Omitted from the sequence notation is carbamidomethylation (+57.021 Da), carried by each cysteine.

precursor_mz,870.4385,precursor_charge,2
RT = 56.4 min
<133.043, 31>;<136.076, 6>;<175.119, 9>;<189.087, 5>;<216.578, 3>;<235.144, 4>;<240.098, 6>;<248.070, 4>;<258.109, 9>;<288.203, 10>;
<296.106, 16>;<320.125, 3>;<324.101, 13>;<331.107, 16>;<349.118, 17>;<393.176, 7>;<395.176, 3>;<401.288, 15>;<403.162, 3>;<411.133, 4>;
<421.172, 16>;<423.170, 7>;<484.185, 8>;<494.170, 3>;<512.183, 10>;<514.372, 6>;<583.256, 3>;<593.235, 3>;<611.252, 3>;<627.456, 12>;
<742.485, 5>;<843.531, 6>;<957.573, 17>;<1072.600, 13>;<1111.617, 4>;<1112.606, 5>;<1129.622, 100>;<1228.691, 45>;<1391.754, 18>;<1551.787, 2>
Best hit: TSCYVGDNTDLIILR
Probability correct: 99%
Other possibilities: n/a
Precursor error: +3.7 ppm; Cleavages seen: 13 of 14; Source protein: Adenylosuccinate lyase (ADSL, P30566); Residues: 111-125; Peptide ends: one end was not made by the enzyme; Residues the ladder does not order: T1-S2
Ions assigned:
133.043: imm(C(cam))
136.076: imm(Y)
175.119: y1
189.087: b2
248.070: int SC
288.203: y2
296.106: int CY-CO
324.101: int CY
331.107: b3-H2O
349.118: b3
401.288: y3
411.133: int SCY
423.170: int CYV
484.185: a4
494.170: b4-H2O
512.183: b4
514.372: y4
583.256: a5
593.235: b5-H2O
611.252: b5
627.456: y5
742.485: y6
843.531: y7
957.573: y8
1072.600: y9
1111.617: y10-H2O
1112.606: y10-NH3
1129.622: y10
1228.691: y11
1391.754: y12
1551.787: y13

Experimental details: Derived from Homo sapiens. The digest was prepared with trypsin. The mass spectrometer used was Q Exactive, with HCD as the fragmentation method.